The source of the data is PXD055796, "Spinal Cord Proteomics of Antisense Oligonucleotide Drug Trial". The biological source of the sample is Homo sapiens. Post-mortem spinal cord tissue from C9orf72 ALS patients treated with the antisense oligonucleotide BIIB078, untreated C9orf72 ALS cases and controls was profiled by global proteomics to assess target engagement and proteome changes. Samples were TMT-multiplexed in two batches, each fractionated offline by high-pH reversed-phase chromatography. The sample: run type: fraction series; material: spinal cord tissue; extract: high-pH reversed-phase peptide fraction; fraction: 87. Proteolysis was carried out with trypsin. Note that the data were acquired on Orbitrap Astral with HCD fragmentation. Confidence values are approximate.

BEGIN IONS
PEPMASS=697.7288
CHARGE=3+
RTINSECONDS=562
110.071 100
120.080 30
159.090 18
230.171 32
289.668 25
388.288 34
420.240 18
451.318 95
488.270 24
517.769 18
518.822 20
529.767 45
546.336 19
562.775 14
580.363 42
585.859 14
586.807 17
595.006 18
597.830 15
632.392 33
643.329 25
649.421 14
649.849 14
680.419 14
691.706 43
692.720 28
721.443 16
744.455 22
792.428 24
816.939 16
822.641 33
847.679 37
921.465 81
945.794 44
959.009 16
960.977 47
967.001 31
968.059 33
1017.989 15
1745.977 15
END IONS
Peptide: (tmtpro)-DLVC(cam)EHLNLLEK(tmtpro)
Estimated confidence: high, 99%
Calculated monoisotopic mass: 2090.1691 Da
Mass error: -2.2 ppm
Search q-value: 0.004
From protein: Band 4.1-like protein 1 (EPB41L1, Q9H4G0)
Protein positions: 124-135
Taxon: Homo sapiens
Neutral mass: 2090.165 Da
Residues the ladder does not order: L2-V3, L7-N8
Matched peaks:
- 110.07: imm(H)
- 420.24: b1
- 451.32: y1
- 529.77: b6²⁺
- 580.36: y2
- 585.86: y7²⁺
- 632.39: b3
- 643.33: b8²⁺
- 792.43: b4
- 921.47: b5